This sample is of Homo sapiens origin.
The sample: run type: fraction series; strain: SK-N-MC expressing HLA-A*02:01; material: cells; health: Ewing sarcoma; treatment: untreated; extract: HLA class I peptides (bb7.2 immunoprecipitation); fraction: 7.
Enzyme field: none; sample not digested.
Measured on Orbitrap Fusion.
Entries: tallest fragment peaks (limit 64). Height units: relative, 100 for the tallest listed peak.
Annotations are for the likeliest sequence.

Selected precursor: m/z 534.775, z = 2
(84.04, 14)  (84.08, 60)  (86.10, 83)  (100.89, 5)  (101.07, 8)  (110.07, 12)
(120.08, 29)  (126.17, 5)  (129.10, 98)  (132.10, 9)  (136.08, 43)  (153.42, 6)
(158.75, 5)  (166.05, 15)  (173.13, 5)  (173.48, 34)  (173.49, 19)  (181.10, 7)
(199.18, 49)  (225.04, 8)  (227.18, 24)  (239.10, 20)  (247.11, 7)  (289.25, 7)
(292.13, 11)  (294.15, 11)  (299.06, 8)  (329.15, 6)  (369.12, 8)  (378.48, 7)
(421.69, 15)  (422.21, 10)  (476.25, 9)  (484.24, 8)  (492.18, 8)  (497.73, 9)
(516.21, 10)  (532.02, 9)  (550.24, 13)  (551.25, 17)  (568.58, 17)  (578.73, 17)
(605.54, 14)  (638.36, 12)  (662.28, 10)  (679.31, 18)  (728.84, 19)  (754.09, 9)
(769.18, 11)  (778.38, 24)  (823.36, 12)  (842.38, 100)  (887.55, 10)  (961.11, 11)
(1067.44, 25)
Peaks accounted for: 166.05 = y1, 294.15 = y2, 422.21 = y4, 551.25 = y5, 679.31 = y6, 842.38 = y7, 421.69 = y7²⁺, 227.18 = b2, 662.28 = y6-NH3, 778.38 = y7-CH4SO, 199.18 = a2, 84.04 = imm E-H2O, 84.08 = imm K-NH3, 86.10 = imm L/I, 101.07 = imm Q, 136.08 = imm Y
Top hit: LLYQEGAKM(+15.99) (0.99)
Calculated mass: 1067.5321 Da | Backbone bonds with an ion: 6 of 8